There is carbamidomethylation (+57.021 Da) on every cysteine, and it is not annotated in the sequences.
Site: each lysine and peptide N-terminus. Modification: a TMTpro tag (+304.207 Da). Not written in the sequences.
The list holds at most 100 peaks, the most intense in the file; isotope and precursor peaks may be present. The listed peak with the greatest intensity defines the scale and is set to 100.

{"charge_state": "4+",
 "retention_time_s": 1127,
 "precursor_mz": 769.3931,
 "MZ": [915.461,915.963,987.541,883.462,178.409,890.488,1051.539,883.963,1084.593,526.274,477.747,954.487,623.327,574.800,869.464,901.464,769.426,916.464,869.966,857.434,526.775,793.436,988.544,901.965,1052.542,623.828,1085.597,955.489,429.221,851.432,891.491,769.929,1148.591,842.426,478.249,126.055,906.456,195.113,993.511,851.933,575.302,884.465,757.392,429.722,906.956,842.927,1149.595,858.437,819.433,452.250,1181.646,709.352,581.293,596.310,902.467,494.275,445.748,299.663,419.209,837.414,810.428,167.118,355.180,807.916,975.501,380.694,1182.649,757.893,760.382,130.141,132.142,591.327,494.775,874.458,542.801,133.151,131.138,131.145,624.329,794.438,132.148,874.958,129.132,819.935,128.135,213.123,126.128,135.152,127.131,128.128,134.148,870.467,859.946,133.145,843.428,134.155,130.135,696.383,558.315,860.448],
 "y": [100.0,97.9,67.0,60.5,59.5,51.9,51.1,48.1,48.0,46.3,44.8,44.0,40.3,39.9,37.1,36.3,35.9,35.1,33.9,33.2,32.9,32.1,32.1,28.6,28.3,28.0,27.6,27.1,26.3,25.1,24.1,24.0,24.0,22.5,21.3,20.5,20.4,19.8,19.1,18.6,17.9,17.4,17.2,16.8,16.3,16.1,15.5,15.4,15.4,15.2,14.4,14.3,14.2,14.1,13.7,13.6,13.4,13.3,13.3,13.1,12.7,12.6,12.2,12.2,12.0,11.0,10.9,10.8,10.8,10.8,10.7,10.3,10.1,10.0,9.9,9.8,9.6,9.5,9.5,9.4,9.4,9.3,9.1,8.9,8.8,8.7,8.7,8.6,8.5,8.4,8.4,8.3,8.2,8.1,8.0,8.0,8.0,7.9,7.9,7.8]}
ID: M[Oxidation]EQQPTRPPQTSQPPPPPPPM[Oxidation]PFR, secure, 99%
Modified residues: oxidation on M1 and oxidation on M21 | Formula: C130[13C]7H213N35[15N]2O39S2 | Theoretical neutral mass: 3073.5438 Da | Precursor mass error: -0.2 ppm | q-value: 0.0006 | Protein match: ELL-associated factor 1 (EAF1, Q96JC9) | Location: 123-146 | Observed mass: 3073.543 Da | Order taken from the database: P5-R7, P8-Q10, P19-R24
Marked peaks: reporter ion (126.13), reporter ion (127.13), reporter ion (128.13), reporter ion (128.14), reporter ion (129.13), reporter ion (130.14), reporter ion (130.14), reporter ion (131.14), reporter ion (131.15), reporter ion (132.14), reporter ion (132.15), reporter ion (133.15), reporter ion (133.15), reporter ion (134.15), reporter ion (134.16), reporter ion (135.15), internal-PP-CO (167.12), internal-PP (195.11), y6(2+) (380.69), y7(2+) (429.22), y7(2+) iso1 (429.72), y8-CH4SO(2+) (445.75), b1 (452.25), y8(2+) (477.75), y8(2+) iso1 (478.25), y9-CH4SO(2+) (494.28), y9-CH4SO(2+) iso1 (494.78), y9(2+) (526.27), y9(2+) iso1 (526.78), y10-CH4SO(2+) (542.80), y10(2+) (574.80), y10(2+) iso1 (575.30), b2 (581.29), y11-CH4SO(2+) (591.33), b7(2+) (596.31), y11(2+) (623.33), y11(2+) iso1 (623.83), y11(2+) iso2 (624.33), y6-CH4SO (696.38), b3 (709.35), b10(2+) (757.39), b10(2+) iso1 (757.89), y6 (760.38), y7-CH4SO (793.44), y7-CH4SO iso1 (794.44), b11(2+) (807.92), b4 (837.41), b12-H2O(2+) (842.43), b12-H2O(2+) iso1 (842.93), b12-H2O(2+) iso2 (843.43), b12(2+) (851.43), b12(2+) iso1 (851.93), y7 (857.43), y7 iso1 (858.44), b5-CH4SO (870.47), y8-CH4SO (890.49), y8-CH4SO iso1 (891.49), b13-H2O(2+) (906.46), b13-H2O(2+) iso1 (906.96), b13(2+) (915.46), b13(2+) iso1 (915.96), b13(2+) iso2 (916.46), y8 (954.49), y8 iso1 (955.49), y9-CH4SO (987.54), y9-CH4SO iso1 (988.54), y9 (1051.54), y9 iso1 (1052.54), y10-CH4SO (1084.59), y10-CH4SO iso1 (1085.60), y10 (1148.59), y10 iso1 (1149.60), y11-CH4SO (1181.65), y11-CH4SO iso1 (1182.65)

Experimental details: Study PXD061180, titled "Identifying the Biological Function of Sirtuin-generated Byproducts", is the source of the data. Origin (species): Homo sapiens. Sample conditions: strain: HCT116; material: cell lysate; extract: soluble fraction after 48-58 °C heat gradient; multiplexed treatments: water control, O-acetyl-ADP-ribose, ADP-ribose, nicotinamide, NAD, AMP (1 mM each). Proteolytic enzyme: trypsin. These are HCD spectra acquired on Orbitrap Fusion Lumos.